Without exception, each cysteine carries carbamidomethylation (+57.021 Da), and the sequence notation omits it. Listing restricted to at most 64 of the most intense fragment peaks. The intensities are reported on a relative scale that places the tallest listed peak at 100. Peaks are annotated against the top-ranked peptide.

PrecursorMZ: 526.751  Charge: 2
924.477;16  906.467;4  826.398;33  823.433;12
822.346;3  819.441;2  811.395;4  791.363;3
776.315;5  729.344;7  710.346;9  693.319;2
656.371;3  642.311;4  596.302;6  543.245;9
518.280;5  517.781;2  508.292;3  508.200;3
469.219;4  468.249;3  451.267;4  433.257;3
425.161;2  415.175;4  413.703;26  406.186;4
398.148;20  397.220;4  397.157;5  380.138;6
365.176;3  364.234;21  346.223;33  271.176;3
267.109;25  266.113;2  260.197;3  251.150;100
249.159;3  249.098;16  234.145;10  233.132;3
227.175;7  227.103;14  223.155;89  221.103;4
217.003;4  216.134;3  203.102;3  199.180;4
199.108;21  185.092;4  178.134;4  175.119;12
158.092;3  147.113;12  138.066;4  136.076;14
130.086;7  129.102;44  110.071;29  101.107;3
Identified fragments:
110.071 → imm. H
158.092 → y1-NH3+
175.119 → y1+
199.108 → a2+
227.103 → b2+
365.176 → y6++
406.186 → y3+
413.703 → y7++
469.219 → y8-H2O++
543.245 → y4+
642.311 → y5+
729.344 → y6+
826.398 → y7+
Plausible peptides:
1) PEPSVHCAR [0.99]
Modified residues: only the fixed ones | Intensity explained: 23% | Source protein: Intercellular adhesion molecule 5 (ICAM5, Q9UMF0) | Peptide ends: one end was not made by the enzyme | Order taken from the database: P1-E2, C7-A8

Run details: Sample source (organism): Homo sapiens. Sample conditions: material: brain tissue; clinical group: idiopathic Parkinson's disease. Digestion: trypsin. Fragment spectra were generated by HCD and measured on Q Exactive HF.